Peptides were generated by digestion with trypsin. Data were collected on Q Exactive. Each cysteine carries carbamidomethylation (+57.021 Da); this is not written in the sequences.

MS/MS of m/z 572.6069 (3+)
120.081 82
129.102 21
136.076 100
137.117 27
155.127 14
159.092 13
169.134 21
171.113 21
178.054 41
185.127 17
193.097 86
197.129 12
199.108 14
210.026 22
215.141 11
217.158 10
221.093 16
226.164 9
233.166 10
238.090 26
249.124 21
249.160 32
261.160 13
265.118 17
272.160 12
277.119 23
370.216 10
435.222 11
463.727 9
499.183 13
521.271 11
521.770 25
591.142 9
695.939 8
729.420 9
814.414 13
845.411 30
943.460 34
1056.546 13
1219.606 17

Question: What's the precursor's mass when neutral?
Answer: 1714.799 Da [(m/z − 1.00728) × 3].

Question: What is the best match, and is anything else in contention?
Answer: GYFEYIEENK(+8)YSR(+10)
Probability correct: 0.99

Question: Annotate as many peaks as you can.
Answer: y(1) at 185.127, y(2) at 272.160, y(3) at 435.222, y(6) at 814.414, y(7) at 943.460, y(8) at 1056.546, y(9) at 1219.606, b(2) at 221.093, a(2) at 193.097, int(FE-28) at 249.124, int(FE) at 277.119, immonium F at 120.081, immonium Y at 136.076

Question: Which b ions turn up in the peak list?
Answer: b2.

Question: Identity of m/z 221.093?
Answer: You are looking at b(2) at m/z 221.093, which corresponds to the first 2 residues (GY), charge 1+.

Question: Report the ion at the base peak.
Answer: That peak, m/z 136.076, is immonium Y: the immonium ion of tyrosine.